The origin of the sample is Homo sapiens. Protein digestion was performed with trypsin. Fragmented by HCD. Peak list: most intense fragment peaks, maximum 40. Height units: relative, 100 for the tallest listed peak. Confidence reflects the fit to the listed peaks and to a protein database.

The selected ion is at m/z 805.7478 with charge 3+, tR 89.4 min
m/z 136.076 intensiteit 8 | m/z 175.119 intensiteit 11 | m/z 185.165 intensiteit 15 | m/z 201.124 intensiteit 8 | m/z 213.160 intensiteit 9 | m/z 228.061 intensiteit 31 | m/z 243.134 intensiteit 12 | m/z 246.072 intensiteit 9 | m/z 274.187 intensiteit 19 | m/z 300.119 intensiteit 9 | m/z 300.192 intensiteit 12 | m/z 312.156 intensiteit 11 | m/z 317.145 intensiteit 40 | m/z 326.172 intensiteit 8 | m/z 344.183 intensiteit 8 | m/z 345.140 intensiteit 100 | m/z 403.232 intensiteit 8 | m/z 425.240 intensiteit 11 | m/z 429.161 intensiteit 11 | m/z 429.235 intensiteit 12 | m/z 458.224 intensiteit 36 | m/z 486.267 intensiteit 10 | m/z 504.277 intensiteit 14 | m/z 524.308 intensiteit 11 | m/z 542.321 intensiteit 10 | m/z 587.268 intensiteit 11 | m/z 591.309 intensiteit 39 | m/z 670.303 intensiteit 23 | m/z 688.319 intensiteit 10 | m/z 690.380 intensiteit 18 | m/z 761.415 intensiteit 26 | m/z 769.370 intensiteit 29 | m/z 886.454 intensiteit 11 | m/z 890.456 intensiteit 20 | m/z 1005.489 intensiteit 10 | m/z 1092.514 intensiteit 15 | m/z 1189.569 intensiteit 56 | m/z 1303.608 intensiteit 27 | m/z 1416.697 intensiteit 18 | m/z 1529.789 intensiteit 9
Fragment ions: y1 +R 175.119, y2 +V 274.187, y3 +E 403.232, y4 +T 504.277, y5 +S 591.309, y6 +V 690.380, y7 +A 761.415, y8 +E 890.456, y9 +D 1005.489, y10 +S 1092.514, y11 +P 1189.569, y12 +N 1303.608, y13 +I 1416.697, y14 +L 1529.789, b2 +[Carbamyl]-SD 246.072, b3 +V 345.140, b4 +L 458.224, b5 +E 587.268, b6 +T 688.319, b8 +VV 886.454, y4-H2O 486.267, b2-H2O 228.061, b6-H2O 670.303, b7-H2O 769.370, a3 317.145, int(VL-CO) 185.165, int(TV) 201.124, int(VL) 213.160, int(LE) 243.134, int(PSD) 300.119, int(TVV) 300.192, int(LET-H2O) 326.172, int(LET) 344.183, int(PSDE) 429.161, int(ETVV) 429.235
Top hit: [Carbamyl]-SDVLETVVLINPSDEAVSTEVR
Estimated confidence: 0.99
Modifications: carbamylation on the N-terminus | Chemical formula: C102H171N27O40 | Backbone bonds with an ion: 19 of 21 | From protein: Microtubule-associated protein 1B (MAP1B, P46821) | Taxon: Homo sapiens | Observed mass: 2414.222 Da